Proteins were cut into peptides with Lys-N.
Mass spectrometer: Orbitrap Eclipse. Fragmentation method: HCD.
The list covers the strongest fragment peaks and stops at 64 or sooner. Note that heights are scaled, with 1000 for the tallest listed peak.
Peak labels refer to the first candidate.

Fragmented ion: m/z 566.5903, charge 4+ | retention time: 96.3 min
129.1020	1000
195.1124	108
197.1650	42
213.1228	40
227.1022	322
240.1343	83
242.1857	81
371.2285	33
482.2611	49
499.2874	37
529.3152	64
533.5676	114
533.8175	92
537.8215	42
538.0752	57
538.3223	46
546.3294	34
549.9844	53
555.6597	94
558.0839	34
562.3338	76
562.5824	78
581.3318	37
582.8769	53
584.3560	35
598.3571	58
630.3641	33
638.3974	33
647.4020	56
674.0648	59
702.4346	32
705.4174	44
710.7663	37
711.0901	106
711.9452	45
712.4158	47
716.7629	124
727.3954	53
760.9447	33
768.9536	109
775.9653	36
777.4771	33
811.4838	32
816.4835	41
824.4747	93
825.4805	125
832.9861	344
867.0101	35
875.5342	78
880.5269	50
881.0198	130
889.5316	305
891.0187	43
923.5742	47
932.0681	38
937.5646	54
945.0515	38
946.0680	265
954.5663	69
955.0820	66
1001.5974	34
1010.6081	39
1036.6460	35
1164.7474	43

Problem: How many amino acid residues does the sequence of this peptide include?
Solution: A total of 19 residues.

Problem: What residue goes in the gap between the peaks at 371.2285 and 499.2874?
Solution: The difference is 128.0589, which corresponds to glutamine (Q), residue mass 128.0586.

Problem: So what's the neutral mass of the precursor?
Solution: 2262.332 Da, obtained as 4 × (m/z − 1.00728).

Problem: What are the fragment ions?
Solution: y18+++ (712.4158); b2+ (242.1857); b3+ (371.2285); b4+ (499.2874); b5+ (598.3571); b6+ (727.3954); b13++ (768.9536); b14++ (832.9861); b14+++ (555.6597); b15++ (889.5316); b16++ (946.0680); b18+++ (716.7629); y2-H2O+ (227.1022); b4-NH3+ (482.2611); b5-NH3+ (581.3318); b14-NH3++ (824.4747); b15-NH3++ (881.0198); b16-NH3++ (937.5646); b17-NH3++ (1001.5974); precursor-NH3++++ (562.3338); precursor-NH3++++ 13C (562.5824)

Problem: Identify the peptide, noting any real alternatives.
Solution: KLEQVEKELLRVAQILKEP
Chance of being right: 0.99
Runners-up: -

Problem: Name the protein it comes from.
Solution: ATP synthase peripheral stalk subunit OSCP, mitochondrial (ATP5PO, P48047), residues 54 to 72.

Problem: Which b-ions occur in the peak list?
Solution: b2, b3, b4, b5, b6, b13, b14, b15, b16 and b18.

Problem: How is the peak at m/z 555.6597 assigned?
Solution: What appears at m/z 555.6597 is b14+++, namely the first 14 residues (KLEQVEKELLRVAQ), charge 3+.

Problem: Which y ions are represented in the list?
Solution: y18.